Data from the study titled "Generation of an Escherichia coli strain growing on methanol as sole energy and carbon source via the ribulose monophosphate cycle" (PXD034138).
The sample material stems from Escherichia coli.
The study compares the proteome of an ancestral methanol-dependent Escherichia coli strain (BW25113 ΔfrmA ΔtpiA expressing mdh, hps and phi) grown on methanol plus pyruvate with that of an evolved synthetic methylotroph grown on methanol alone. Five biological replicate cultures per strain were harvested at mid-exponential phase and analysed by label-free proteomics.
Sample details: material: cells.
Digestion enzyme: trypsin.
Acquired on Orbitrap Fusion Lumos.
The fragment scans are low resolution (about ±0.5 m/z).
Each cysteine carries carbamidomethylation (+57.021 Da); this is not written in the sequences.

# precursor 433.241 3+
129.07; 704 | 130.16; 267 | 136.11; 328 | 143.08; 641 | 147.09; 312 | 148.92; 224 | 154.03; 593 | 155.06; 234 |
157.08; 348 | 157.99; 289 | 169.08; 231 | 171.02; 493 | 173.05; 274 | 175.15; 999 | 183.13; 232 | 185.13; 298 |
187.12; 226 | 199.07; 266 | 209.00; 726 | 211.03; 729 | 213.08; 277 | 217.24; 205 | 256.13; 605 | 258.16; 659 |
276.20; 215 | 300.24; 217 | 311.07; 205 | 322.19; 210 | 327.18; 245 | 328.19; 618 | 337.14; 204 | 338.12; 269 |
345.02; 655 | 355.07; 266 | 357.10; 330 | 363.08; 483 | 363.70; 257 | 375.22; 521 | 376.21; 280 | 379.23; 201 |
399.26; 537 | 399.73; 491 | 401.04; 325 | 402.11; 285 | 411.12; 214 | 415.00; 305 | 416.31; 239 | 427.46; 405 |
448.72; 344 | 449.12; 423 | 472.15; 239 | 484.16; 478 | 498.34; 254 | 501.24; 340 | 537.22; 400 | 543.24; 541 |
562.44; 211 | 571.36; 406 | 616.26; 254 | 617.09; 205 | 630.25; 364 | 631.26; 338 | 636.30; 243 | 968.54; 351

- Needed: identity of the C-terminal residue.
  It is arginine (R).

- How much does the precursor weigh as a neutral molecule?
  1296.701 Da, where the mass equals 3 times (m/z − 1.00728).

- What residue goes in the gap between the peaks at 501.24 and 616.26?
  Gap 115.02: aspartate (D), residue mass 115.03.

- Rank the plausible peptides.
  RGNPTRDVVQR
Certainty: very high

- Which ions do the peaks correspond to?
  175.15 is y1; 501.24 is y4; 616.26 is y5; 543.24 is y9++; 571.36 is y10++; 328.19 is b3; 213.08 is b4++; 399.26 is b7++; 449.12 is b8++; 498.34 is b9++; 157.08 is y1-H2O; 311.07 is b3-NH3; 129.07 is a1; 562.44 is b10++ or y10-H2O++; 427.46 is parent-H2O+++

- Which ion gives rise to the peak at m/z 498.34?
  The ion b9++ gives the peak at m/z 498.34; it corresponds to the first 9 residues (RGNPTRDVV), charge 2+.

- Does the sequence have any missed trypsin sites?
  2 found, after R1 and R6.